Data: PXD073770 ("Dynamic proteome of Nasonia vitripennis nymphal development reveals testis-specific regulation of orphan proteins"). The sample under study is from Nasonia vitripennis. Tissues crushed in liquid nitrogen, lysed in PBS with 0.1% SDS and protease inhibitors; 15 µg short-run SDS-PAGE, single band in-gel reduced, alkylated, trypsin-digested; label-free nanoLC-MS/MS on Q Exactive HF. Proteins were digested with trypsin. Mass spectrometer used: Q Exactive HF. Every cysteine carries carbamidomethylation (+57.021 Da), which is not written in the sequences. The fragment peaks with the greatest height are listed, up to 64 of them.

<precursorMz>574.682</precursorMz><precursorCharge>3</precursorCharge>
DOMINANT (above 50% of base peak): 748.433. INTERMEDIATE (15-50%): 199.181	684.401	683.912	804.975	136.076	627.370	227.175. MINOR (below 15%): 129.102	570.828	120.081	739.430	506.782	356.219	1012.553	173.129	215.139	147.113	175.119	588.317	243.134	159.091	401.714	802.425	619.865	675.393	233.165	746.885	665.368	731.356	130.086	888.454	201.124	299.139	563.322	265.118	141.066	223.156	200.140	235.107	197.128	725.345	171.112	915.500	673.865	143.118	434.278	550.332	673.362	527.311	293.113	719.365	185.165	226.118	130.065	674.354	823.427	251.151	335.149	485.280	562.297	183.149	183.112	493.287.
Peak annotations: y1 = 147.113, y7++ = 434.278, y9++ = 527.311, y10++ = 570.828, y11++ = 627.370, y12++ = 683.912, y13++ = 748.433, y14++ = 804.975, b2 = 227.175, b3 = 356.219, y1-H2O = 129.102, y1-NH3 = 130.086, y12-NH3++ = 675.393, y13-H2O++ = 739.430, a2 = 199.181, internal-LS-CO = 173.129, internal-LS-H2O = 183.112, internal-LS = 201.124, internal-LE-CO = 215.139, internal-LE = 243.134
Shortlist:
  LLEILSGERLPRPTK: 0.99
Mods: none
Chemical formula: C77H136N22O22
Calculated mass: 1721.0200 Da
Intensity explained: 64%
Backbone bonds with an ion: 8 of 14
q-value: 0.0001
Observed mass: 1721.024 Da